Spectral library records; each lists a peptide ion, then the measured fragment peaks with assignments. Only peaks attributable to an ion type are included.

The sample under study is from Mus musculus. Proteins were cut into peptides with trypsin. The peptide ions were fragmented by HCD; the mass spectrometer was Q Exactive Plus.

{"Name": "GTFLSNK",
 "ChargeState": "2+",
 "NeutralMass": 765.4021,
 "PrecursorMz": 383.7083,
 "peaks": [[74.061, 168, "imm(T)"], [84.081, 344, "imm(K-NH3)"], [86.097, 999, "imm(L/I)"], [120.081, 787, "imm(F)"], [129.102, 409, "y1-H2O"], [130.086, 138, "y1-NH3"], [131.081, 135, "a2"], [147.113, 250, "y1"], [159.076, 81, "b2"], [261.157, 102, "y2"], [278.153, 94, "a3"], [348.188, 205, "y3"], [461.271, 118, "y4"], [608.343, 77, "y5"]]}
Match confidence: almost certain

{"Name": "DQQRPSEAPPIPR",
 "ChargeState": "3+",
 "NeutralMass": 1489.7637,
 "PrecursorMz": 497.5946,
 "peaks": [[175.119, 858, "y1"], [272.171, 260, "y2"], [290.184, 445, "y5 2+"], [482.308, 999, "y4"], [579.361, 557, "y5"], [624.346, 294, "y11 2+"], [841.381, 303, "b7"], [912.411, 283, "b8"]]}
Match confidence: almost certain

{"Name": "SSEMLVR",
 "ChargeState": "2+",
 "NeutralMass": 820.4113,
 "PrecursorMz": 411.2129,
 "peaks": [[60.045, 252, "a1"], [72.081, 500, "imm(V)"], [84.045, 220, "imm(E-H2O)"], [86.097, 999, "imm(L/I)"], [102.055, 286, "imm(E)"], [147.076, 189, "a2"], [175.071, 110, "b2"], [175.119, 402, "y1"], [274.186, 99, "y2"], [387.270, 159, "y3"], [518.310, 244, "y4"], [647.353, 178, "y5"]]}
Match confidence: almost certain

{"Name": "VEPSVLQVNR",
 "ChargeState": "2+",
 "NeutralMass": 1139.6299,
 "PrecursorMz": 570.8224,
 "peaks": [[84.045, 205, "imm(E-H2O)"], [86.097, 781, "imm(L/I)"], [87.055, 110, "imm(N)"], [102.055, 245, "imm(E)"], [157.097, 219, "internal PS-CO"], [167.081, 167, "internal PS-H2O"], [175.119, 216, "y1"], [185.092, 487, "internal PS"], [201.123, 685, "a2"], [229.118, 358, "b2"], [266.149, 247, "internal PSV-H2O"], [284.160, 282, "internal PSV"], [388.230, 161, "y3"], [456.766, 927, "y8 2+"], [516.287, 438, "y4"], [629.371, 758, "y5"], [728.441, 480, "y6"], [815.472, 692, "y7"], [912.524, 999, "y8"]]}
Match confidence: almost certain

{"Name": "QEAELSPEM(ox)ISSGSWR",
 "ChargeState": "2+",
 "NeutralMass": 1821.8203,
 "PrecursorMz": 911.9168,
 "peaks": [[175.119, 327, "y1"], [201.087, 441, "internal EA"], [201.123, 95, "internal LS"], [240.098, 185, "b2-H2O"], [241.080, 101, "b2-NH3"], [258.108, 328, "b2"], [312.119, 332, "b3-NH3"], [329.145, 245, "b3"], [440.177, 249, "b4-H2O"], [441.159, 345, "b4-NH3"], [458.183, 152, "b4"], [553.260, 94, "b5-H2O"], [583.271, 97, "y10 2+"], [640.296, 98, "b6-H2O"], [679.318, 368, "y6"], [792.395, 87, "y7"], [902.914, 247, "precursor-H2O 2+"], [939.431, 91, "y8"], [1101.527, 999, "y10-CH4SO"], [1165.528, 963, "y10"], [1188.565, 669, "y11-CH4SO"], [1252.561, 583, "y11"], [1301.642, 246, "y12-CH4SO"], [1365.660, 242, "y12"]]}
Match confidence: almost certain